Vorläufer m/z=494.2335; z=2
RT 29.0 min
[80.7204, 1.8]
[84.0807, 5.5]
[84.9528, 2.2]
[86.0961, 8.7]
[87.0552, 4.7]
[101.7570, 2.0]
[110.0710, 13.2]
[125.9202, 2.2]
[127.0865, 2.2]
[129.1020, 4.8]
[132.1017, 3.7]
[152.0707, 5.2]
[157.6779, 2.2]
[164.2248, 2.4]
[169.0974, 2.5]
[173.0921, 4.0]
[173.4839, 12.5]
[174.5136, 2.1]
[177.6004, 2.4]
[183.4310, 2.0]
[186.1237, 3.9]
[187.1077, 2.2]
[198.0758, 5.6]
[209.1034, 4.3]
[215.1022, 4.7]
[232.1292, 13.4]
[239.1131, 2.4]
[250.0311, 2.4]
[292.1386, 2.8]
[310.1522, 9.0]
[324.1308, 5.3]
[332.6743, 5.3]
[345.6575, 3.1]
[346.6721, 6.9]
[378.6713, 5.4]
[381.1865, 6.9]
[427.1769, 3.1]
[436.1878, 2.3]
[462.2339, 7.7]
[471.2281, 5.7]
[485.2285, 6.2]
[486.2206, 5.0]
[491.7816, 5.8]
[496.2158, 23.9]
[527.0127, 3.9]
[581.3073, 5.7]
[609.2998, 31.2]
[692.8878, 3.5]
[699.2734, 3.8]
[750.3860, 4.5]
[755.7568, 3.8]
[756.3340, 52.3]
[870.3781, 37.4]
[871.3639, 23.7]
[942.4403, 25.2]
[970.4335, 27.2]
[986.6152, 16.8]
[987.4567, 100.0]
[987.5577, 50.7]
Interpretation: ATHADIM(ox)NV
Conf.: 0.99
Monoisotopic mass: 986.4491 Da
Share of listed intensity explained: 56%
From protein: Death-associated protein kinase 1 (DAPK1, P53355)
Protein positions: 886-894
Taxon: Homo sapiens
Order not fixed by the main ion series: A1-T2
Assignments:
[80.7204, 1.8] [n/a]
[84.0807, 5.5] [n/a]
[84.9528, 2.2] [n/a]
[86.0961, 8.7] [immonium L/I]
[87.0552, 4.7] [immonium N]
[101.7570, 2.0] [n/a]
[110.0710, 13.2] [immonium H]
[125.9202, 2.2] [n/a]
[127.0865, 2.2] [n/a]
[129.1020, 4.8] [n/a]
[132.1017, 3.7] [n/a]
[152.0707, 5.2] [n/a]
[157.6779, 2.2] [n/a]
[164.2248, 2.4] [n/a]
[169.0974, 2.5] [n/a]
[173.0921, 4.0] [b2]
[173.4839, 12.5] [n/a]
[174.5136, 2.1] [n/a]
[177.6004, 2.4] [n/a]
[183.4310, 2.0] [n/a]
[186.1237, 3.9] [n/a]
[187.1077, 2.2] [n/a]
[198.0758, 5.6] [n/a]
[209.1034, 4.3] [n/a]
[215.1022, 4.7] [y2-NH3]
[232.1292, 13.4] [y2]
[239.1131, 2.4] [n/a]
[250.0311, 2.4] [n/a]
[292.1386, 2.8] [b3-H2O]
[310.1522, 9.0] [b3]
[324.1308, 5.3] [internal HAD]
[332.6743, 5.3] [n/a]
[345.6575, 3.1] [n/a]
[346.6721, 6.9] [n/a]
[378.6713, 5.4] [b7++]
[381.1865, 6.9] [b4]
[427.1769, 3.1] [b8-NH3++]
[436.1878, 2.3] [n/a]
[462.2339, 7.7] [precursor-CH4SO++]
[471.2281, 5.7] [n/a]
[485.2285, 6.2] [precursor-H2O++]
[486.2206, 5.0] [n/a]
[491.7816, 5.8] [n/a]
[496.2158, 23.9] [b5]
[527.0127, 3.9] [n/a]
[581.3073, 5.7] [a6]
[609.2998, 31.2] [b6]
[692.8878, 3.5] [n/a]
[699.2734, 3.8] [n/a]
[750.3860, 4.5] [n/a]
[755.7568, 3.8] [n/a]
[756.3340, 52.3] [b7]
[870.3781, 37.4] [b8]
[871.3639, 23.7] [n/a]
[942.4403, 25.2] [n/a]
[970.4335, 27.2] [n/a]
[986.6152, 16.8] [n/a]
[987.4567, 100.0] [precursor]
[987.5577, 50.7] [n/a]

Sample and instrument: Source organism: Homo sapiens. The sample: run type: fraction series; strain: SK-N-MC expressing HLA-A*02:01; material: cells; health: Ewing sarcoma; treatment: untreated; extract: HLA class I peptides (bb7.2 immunoprecipitation); fraction: 7. No digest: the peptides were measured without adding a protease. Instrument: Orbitrap Fusion.